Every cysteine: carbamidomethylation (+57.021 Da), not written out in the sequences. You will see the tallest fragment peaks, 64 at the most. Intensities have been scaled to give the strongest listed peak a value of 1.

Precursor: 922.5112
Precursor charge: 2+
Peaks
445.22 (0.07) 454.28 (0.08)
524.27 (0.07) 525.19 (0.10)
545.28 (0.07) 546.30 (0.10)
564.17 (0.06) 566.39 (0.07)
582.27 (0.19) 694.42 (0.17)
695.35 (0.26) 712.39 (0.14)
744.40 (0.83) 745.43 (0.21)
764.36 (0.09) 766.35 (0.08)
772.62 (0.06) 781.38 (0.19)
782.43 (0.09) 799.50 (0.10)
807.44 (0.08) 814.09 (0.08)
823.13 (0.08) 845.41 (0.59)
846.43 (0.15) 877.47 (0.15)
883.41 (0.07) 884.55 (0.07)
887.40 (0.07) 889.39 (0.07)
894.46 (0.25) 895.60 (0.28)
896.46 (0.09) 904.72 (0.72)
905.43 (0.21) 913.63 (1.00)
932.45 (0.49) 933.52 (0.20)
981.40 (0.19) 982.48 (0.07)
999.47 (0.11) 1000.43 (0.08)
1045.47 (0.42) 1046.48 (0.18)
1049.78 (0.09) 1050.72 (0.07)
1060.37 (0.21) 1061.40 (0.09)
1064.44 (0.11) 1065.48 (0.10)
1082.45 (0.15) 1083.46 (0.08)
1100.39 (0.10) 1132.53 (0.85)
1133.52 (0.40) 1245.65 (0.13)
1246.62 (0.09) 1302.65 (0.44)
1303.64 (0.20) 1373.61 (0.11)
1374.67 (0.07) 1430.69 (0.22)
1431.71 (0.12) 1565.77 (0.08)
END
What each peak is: y4 (445.22), y5 (546.30), y7 (744.40), y8 (845.41), y9 (932.45), y10 (1045.47), y11 (1132.53), y12 (1245.65), y13 (1302.65), y14 (1373.61), y15 (1430.69), y16^2 (772.62), y17^2 (823.13), b8 (712.39), b9 (799.50), b11 (999.47), b12 (1100.39), y17-H2O^2 (814.09), b5-NH3 (454.28), b6-H2O (524.27), b6-NH3 (525.19), b7-NH3 (582.27), b8-H2O (694.42), b8-NH3 (695.35), b9-H2O (781.38), b10-H2O (894.46), b11-H2O (981.40), b12-H2O (1082.45), b17-H2O (1565.77), a10 (884.55), precursor-H2O^2 (913.63), y7 iso1 (745.43), b9-H2O iso1 (782.43), y8 iso1 (846.43), y9 iso1 (933.52), b11 iso1 (1000.43), y10 iso1 (1046.48), y11 iso1 (1133.52), y12 iso1 (1246.62), y13 iso1 (1303.64), y14 iso1 (1374.67), y15 iso1 (1431.71)
Proposed peptide: QATLGAGLSLSTPTTAINK
Estimated confidence: 99%
Mods: none; Formula: C79H138N22O28; Calculated mass: 1843.0051 Da; Precursor mass error: +1.5 ppm; Matched intensity: 77%; Backbone bonds with an ion: 13 of 18; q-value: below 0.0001; Precursor neutral mass: 1843.008 Da

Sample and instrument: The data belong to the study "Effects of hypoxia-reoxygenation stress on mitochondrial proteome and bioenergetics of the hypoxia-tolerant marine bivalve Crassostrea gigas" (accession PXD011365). Organism: Magallana gigas. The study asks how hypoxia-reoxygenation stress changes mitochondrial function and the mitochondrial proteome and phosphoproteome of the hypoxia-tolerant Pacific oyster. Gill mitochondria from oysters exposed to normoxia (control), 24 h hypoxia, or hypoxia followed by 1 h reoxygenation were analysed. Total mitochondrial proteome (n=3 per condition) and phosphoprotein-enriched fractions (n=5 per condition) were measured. Sample conditions: material: gill mitochondria; extract: phosphoprotein-enriched mitochondrial proteins. Digestion of the proteins employed trypsin. Fragment m/z values are accurate only to about 0.5.